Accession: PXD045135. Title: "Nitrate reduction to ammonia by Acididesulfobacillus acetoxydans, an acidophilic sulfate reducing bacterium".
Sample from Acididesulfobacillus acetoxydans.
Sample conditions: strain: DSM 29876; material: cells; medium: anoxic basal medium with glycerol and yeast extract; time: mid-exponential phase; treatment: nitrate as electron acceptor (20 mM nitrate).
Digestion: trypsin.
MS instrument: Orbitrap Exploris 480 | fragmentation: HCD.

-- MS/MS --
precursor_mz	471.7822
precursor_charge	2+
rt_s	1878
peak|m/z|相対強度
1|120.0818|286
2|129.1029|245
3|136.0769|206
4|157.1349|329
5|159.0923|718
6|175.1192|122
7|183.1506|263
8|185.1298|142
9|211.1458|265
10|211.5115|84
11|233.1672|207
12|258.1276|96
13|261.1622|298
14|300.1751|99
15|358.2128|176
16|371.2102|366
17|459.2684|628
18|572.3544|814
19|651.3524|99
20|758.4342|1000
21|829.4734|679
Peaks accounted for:
157.1349,a2
159.0923,W immonium
175.1192,y1
185.1298,b2
371.2102,b3
459.2684,y4
572.3544,y5
758.4342,y6
829.4734,y7
Proposed peptide: IAWLNLGR
P(correct): 0.99
Modified residues: none
Formula: C44H71N13O10
Monoisotopic mass: 941.5447 Da
Precursor mass error: +5.5 ppm
Explained intensity: 67%
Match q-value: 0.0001